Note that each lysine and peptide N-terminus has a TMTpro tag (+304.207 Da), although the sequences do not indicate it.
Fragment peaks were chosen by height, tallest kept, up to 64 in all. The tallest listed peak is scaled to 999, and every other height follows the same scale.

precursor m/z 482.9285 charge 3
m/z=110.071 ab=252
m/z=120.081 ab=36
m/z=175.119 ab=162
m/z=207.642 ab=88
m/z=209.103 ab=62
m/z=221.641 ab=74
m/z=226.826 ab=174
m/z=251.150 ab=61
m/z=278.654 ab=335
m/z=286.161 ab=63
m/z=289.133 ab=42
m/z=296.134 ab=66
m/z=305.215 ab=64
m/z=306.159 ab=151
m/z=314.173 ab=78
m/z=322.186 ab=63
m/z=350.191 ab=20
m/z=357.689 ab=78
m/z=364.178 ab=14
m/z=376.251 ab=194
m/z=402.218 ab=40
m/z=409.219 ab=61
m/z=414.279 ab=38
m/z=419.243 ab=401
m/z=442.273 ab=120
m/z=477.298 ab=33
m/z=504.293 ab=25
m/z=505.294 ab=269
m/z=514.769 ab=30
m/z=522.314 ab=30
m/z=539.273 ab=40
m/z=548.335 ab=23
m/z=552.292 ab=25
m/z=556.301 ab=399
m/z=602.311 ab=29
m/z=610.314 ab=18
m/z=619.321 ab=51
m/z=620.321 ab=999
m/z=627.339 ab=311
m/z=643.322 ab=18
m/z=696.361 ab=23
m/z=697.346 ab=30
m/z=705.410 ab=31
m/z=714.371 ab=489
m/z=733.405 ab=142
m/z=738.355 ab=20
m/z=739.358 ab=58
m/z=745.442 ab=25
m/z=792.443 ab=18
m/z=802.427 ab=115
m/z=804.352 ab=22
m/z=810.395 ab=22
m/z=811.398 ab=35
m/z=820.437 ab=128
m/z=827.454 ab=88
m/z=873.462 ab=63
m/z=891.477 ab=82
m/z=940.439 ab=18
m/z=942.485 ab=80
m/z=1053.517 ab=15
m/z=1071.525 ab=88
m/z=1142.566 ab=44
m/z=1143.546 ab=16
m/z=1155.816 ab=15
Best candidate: AEDLSAHLMR
Conf.: 0.99
Also possible: none in contention
Modified residues: only the fixed ones
Formula: C55[13C]7H104N16[15N]2O19S
Monoisotopic mass: 1445.7621 Da
Share of listed intensity explained: 84%
Backbone bonds with an ion: 9 of 9
Measured neutral mass: 1445.764 Da
Assigned peaks: imm(H) at 110.071, y1 at 175.119, internal AH at 209.103, internal HL at 251.150, y4(2+) at 278.654, y2-NH3 at 289.133, internal SAH at 296.134, whole tag at 305.215, y2 at 306.159, y5(2+) at 314.173, internal AHL at 322.186, y6(2+) at 357.689, b1 at 376.251, y3-NH3 at 402.218, internal LSAH at 409.219, y3 at 419.243, a2 at 477.298, b2 at 505.294, b7(2+) at 514.769, y4-NH3 at 539.273, y4 at 556.301, b3-H2O at 602.311, y5-NH3 at 610.314, b3 at 620.321, y5 at 627.339, y6-H2O at 696.361, y6-NH3 at 697.346, a4 at 705.410, y6 at 714.371, b4 at 733.405, a5 at 792.443, b5-H2O at 802.427, b5 at 820.437, y7 at 827.454, b6-H2O at 873.462, b6 at 891.477, y8 at 942.485, y9-H2O at 1053.517, y9 at 1071.525

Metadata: Digestion enzyme: trypsin. Measured on Orbitrap Fusion Lumos.